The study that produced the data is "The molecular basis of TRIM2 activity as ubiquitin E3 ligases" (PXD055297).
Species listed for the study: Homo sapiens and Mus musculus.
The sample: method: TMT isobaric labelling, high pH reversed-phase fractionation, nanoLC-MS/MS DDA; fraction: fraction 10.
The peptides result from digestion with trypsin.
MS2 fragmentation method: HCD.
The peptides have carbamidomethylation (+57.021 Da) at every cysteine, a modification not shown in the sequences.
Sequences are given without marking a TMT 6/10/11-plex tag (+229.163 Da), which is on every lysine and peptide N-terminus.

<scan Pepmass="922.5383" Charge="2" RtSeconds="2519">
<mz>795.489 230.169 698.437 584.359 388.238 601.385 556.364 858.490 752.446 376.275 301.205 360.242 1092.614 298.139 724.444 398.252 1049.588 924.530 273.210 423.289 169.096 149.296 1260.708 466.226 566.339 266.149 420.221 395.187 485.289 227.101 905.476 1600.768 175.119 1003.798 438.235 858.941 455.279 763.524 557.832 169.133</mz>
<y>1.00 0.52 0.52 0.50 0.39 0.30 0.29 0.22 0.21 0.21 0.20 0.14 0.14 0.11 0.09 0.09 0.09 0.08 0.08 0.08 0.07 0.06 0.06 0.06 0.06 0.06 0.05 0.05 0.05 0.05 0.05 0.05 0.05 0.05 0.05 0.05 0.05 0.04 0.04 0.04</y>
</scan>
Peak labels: internal PA (169.096); internal EP (227.101); whole tag (230.169); internal PAP (266.149); a1 (273.210); internal PAE (298.139); b1 (301.205); a2 (360.242); y1 (376.275); b2 (388.238); internal PPPQ (420.221); internal PAPAE (466.226); b3 (485.289); a4 (556.364); b4 (584.359); y3 (601.385); y4 (698.437); b6 (752.446); y5 (795.489); y6 (924.530); y8 (1092.614); y10 (1260.708)
Best candidate: ASPVPAPAEPPPQK
Assignment confidence: high
Next best: -
Modified residues: only the fixed ones
Chemical formula: C79[13C]8H140N18[15N]2O23
Theoretical neutral mass: 1843.0609 Da
Source protein: Protein piccolo (Pclo, Q9QYX7)
Organism: Mus musculus
Precursor neutral mass: 1843.062 Da